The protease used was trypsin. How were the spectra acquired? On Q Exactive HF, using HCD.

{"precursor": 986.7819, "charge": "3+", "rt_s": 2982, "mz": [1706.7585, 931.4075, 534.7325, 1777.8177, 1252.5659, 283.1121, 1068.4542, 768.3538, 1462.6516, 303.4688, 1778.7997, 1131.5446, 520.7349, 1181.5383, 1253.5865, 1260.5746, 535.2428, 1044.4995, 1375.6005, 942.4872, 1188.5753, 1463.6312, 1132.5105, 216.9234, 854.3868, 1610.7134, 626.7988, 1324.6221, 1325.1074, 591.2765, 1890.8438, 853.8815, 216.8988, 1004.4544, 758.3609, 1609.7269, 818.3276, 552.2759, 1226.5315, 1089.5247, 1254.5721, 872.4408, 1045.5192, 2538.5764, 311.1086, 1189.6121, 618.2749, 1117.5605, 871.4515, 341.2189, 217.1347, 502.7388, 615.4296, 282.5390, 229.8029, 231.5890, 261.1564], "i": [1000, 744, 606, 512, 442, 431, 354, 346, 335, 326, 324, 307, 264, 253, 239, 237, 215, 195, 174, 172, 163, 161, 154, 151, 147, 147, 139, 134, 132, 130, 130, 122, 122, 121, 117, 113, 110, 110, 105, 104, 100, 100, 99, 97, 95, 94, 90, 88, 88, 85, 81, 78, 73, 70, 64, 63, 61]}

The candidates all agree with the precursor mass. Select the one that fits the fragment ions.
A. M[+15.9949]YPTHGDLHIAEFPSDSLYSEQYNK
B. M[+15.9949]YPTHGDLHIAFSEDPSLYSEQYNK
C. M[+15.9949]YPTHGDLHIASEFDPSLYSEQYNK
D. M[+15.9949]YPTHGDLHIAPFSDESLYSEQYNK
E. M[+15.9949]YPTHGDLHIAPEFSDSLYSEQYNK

It's D: M[+15.9949]YPTHGDLHIAPFSDESLYSEQYNK.

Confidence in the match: high, 99%
Matched peaks:
261.1564  y2
283.1121  a2
311.1086  b2
534.7325  b9++
535.2428  y4-NH3
552.2759  y4
591.2765  b10++
626.7988  b11++
768.3538  y6
818.3276  b7
853.8815  y14++
854.3868  y14++ isotope
931.4075  b8
1004.4544  b9-CH4SO
1044.4995  y8
1068.4542  b9
1131.5446  y9
1181.5383  b10
1188.5753  b11-CH4SO
1252.5659  b11
1260.5746  y10
1324.6221  y23++
1375.6005  y11
1462.6516  y12
1609.7269  y13
1706.7585  y14
1777.8177  y15
1890.8438  y16